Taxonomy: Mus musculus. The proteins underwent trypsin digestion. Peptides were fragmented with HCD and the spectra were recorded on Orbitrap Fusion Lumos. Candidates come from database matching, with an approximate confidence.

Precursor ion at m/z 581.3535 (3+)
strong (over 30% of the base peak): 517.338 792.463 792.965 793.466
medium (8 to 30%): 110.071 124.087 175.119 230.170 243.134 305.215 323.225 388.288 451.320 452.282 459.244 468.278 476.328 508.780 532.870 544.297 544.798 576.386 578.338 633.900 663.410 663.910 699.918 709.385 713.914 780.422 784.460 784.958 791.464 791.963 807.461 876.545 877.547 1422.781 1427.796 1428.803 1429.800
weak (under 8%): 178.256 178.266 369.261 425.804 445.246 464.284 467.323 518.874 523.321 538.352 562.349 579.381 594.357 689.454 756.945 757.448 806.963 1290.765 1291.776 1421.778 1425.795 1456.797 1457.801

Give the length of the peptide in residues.
10 amino acid residues.

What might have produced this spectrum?
1) (tmtpro)-FAADAIK(tmtpro)LER [firm]

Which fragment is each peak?
y1 175.119; intact tag 305.215; b1 452.282; y6++ 517.338; b2 523.321; b3 594.357; b7++ 663.410; b7++ iso1 663.910; b4 709.385; b5 780.422; y9 1290.765; y9 iso1 1291.776

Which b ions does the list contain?
b1, b2, b3, b4, b5 and b7.

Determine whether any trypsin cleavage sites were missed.
missed=1; after K7.